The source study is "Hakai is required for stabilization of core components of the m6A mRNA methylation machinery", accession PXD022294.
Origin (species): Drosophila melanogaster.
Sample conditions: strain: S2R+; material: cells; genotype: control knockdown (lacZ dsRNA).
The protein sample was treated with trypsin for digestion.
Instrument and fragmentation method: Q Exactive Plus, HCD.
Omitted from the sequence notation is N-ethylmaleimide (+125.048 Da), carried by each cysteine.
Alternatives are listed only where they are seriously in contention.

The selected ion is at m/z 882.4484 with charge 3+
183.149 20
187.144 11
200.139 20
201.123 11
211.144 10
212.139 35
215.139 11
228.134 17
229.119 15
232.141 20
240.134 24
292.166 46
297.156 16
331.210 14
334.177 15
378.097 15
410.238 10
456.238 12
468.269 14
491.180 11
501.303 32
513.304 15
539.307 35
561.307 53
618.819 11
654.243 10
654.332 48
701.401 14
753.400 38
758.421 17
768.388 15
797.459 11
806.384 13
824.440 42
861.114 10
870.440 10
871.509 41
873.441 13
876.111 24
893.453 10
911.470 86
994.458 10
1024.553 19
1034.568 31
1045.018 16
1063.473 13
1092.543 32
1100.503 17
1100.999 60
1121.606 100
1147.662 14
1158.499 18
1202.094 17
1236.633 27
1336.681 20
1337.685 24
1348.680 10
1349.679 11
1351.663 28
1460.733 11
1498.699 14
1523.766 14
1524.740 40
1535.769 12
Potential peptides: {"AVYKPAQIYLM(ox)DDPLSAVDAHVGR": "99%"}
Chemical formula: C118H185N31O36S
Precursor error: -3.2 ppm
Intensity explained: 64%
Bond coverage: 18 of 23
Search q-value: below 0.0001
Order not shown by the fragments: A1-Y3, P5-Q7, G23-R24
Annotation:
183.149 20 internal PL-CO
187.144 11 ?
200.139 20 ?
201.123 11 internal LS
211.144 10 internal PL
212.139 35 ?
215.139 11 ?
228.134 17 ?
229.119 15 ?
232.141 20 y2
240.134 24 ?
292.166 46 internal YK
297.156 16 internal PAQ
331.210 14 y3
334.177 15 b3
378.097 15 internal M(ox)DD
410.238 10 internal PAQI
456.238 12 y9²⁺
468.269 14 y4
491.180 11 internal LM(ox)DD
501.303 32 ?
513.304 15 ?
539.307 35 y5
561.307 53 y11²⁺
618.819 11 y12²⁺
654.243 10 ?
654.332 48 y6
701.401 14 ?
753.400 38 y7
758.421 17 b7
768.388 15 ?
797.459 11 ?
806.384 13 ?
824.440 42 y8
861.114 10 parent-CH4SO³⁺
870.440 10 ?
871.509 41 b8
873.441 13 ?
876.111 24 ?
893.453 10 y9-H2O
911.470 86 y9
994.458 10 ?
1024.553 19 y10
1034.568 31 b9
1045.018 16 b19-H2O²⁺
1063.473 13 ?
1092.543 32 y20²⁺
1100.503 17 ?
1100.999 60 ?
1121.606 100 y11
1147.662 14 b10
1158.499 18 ?
1202.094 17 ?
1236.633 27 y12
1336.681 20 ?
1337.685 24 ?
1348.680 10 ?
1349.679 11 ?
1351.663 28 y13
1460.733 11 ?
1498.699 14 y14
1523.766 14 ?
1524.740 40 b13
1535.769 12 ?